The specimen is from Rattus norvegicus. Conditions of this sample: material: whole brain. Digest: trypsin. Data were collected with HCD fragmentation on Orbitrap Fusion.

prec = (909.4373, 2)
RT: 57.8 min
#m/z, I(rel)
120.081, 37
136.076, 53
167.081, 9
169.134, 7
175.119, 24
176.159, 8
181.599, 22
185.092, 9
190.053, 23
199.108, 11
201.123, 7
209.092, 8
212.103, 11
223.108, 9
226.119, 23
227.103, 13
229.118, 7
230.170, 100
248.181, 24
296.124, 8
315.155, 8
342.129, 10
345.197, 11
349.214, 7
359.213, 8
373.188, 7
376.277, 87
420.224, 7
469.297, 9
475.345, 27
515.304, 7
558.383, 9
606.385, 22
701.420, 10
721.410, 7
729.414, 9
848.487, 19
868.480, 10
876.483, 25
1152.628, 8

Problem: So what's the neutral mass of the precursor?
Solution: Taking the proton mass 1.00728 off the m/z and then multiplying by 2 gives 1816.860 Da.

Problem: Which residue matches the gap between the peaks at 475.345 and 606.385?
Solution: The spacing comes out at 131.040. That corresponds to methionine (M), residue mass 131.040.

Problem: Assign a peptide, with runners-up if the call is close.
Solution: [+42.0106]-M[+15.9949]EPSYGGGLFDMVK[+229.1629]
Est. probability: 99%

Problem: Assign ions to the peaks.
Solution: 120.08 is imm F; 136.08 is imm Y; 190.05 is b1; 230.17 is intact tag; 376.28 is y1; 475.35 is y2; 606.39 is y3; 721.41 is y4; 868.48 is y5; 1152.63 is y9

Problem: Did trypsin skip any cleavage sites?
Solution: Missed cleavages: none.